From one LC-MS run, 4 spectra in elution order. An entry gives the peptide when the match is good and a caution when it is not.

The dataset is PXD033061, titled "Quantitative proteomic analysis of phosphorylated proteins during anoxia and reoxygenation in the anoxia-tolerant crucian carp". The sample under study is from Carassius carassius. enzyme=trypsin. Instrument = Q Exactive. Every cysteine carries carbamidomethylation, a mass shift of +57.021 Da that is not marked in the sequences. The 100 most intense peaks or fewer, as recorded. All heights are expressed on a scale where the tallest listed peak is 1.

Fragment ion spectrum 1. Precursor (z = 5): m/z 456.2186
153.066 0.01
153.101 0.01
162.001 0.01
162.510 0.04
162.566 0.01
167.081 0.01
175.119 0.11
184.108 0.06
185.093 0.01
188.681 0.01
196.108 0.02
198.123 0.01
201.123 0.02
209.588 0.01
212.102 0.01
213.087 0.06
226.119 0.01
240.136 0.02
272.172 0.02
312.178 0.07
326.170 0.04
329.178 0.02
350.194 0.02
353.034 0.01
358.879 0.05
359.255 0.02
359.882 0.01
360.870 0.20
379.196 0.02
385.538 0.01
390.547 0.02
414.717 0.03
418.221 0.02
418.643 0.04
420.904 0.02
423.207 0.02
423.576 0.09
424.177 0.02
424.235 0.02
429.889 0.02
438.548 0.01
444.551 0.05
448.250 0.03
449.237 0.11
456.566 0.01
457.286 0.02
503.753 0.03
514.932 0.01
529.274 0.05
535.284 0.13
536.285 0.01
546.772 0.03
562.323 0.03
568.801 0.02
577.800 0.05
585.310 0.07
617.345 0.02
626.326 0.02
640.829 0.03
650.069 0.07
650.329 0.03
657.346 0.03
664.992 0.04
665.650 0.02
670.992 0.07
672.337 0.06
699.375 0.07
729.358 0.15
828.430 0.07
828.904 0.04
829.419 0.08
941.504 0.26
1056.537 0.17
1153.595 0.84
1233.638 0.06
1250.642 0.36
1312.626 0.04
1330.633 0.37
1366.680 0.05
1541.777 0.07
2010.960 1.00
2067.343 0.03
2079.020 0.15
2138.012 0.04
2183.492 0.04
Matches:
1. VPS(ph)KEDDKEIDLEHLHHR | 99%
Identified fragments: 175.119 (y1); 312.178 (y2); 350.194 (y5^2); 390.547 (y9^3); 414.717 (y6^2); 449.237 (y3); 562.323 (y4); 585.310 (y9^2); 640.829 (y10-18^2); 699.375 (y5); 828.430 (y6); 828.904 (y13^2); 941.504 (y7); 1056.537 (y8); 1541.777 (y12)

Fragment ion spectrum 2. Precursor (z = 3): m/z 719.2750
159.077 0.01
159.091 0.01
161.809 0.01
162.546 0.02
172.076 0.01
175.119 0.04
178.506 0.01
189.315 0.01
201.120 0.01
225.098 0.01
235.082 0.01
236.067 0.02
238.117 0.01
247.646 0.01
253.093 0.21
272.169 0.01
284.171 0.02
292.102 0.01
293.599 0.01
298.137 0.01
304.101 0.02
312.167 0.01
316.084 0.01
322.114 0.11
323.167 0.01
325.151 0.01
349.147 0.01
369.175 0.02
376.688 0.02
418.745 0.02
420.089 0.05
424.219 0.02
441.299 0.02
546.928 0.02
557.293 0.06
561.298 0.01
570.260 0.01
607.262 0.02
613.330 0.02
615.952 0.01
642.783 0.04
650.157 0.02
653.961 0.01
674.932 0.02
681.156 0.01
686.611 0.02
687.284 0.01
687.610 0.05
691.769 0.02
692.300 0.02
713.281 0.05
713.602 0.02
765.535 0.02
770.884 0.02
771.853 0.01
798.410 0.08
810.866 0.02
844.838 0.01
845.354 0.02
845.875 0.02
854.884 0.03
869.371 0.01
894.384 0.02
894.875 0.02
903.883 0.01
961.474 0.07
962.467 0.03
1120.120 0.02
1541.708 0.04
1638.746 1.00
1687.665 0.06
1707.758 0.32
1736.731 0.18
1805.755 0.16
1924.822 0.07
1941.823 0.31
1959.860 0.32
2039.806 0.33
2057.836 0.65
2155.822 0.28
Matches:
1. DHS(ph)PSAVAYNS(ph)DEERYR | 99%
Identified fragments: 175.119 (y1); 225.098 (a2); 235.082 (b2-18); 247.646 (y3^2); 253.093 (b2); 312.167 (y4^2); 322.114 (b3-98); 376.688 (y5^2); 420.089 (b3); 607.262 (y9-98^2); 642.783 (y10-98^2); 686.611 (prec-98^3); 691.769 (y10^2); 713.602 (prec-17^3); 1541.708 (y13-98); 1638.746 (y14-98); 1736.731 (y14); 1805.755 (y15-98); 2155.822 (prec)

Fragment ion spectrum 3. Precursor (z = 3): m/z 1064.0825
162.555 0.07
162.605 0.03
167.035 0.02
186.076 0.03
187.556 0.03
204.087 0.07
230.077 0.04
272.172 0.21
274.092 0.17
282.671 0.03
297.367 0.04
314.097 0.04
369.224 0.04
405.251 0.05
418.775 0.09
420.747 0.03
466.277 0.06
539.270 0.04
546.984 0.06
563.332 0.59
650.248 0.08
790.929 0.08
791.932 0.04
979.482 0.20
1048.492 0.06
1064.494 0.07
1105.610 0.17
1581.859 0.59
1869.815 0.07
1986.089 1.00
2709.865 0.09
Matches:
1. DCEPFFESDGEEESTDGS(ph)LSEEAPPPPR | 25%
2. DCEPFFESDGEEES(ph)TDGSLSEEAPPPPR | 15%
3. DCEPFFES(ph)DGEEESTDGSLSEEAPPPPR | 10%
4. DCEPFFESDGEEEST(ph)DGSLSEEAPPPPR | 10%
5. other | 40%
The peaks do not settle the modification site.
Identified fragments under the best match: 272.172 (y2); 369.224 (y3); 466.277 (y4); 563.332 (y5); 979.482 (y9)

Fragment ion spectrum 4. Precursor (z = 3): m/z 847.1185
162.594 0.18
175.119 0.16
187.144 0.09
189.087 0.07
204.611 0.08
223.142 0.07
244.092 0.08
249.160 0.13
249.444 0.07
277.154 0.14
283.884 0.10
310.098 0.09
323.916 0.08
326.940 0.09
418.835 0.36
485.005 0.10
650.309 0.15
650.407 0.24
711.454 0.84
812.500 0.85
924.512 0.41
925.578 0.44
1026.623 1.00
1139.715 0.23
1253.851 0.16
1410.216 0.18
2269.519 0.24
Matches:
1. YIEKTS(ph)PTGETILTITPAAAILR | 65%
2. YIEKT(ph)SPTGETILTITPAAAILR | 10%
3. YIEKTSPTGET(ph)ILTITPAAAILR | 5%
4. YIEKTSPT(ph)GETILTITPAAAILR | 5%
The peaks do not settle the modification site.
Identified fragments under the best match: 175.119 (y1); 249.160 (a2); 277.154 (b2); 711.454 (y7); 812.500 (y8); 925.578 (y9); 1026.623 (y10); 1139.715 (y11)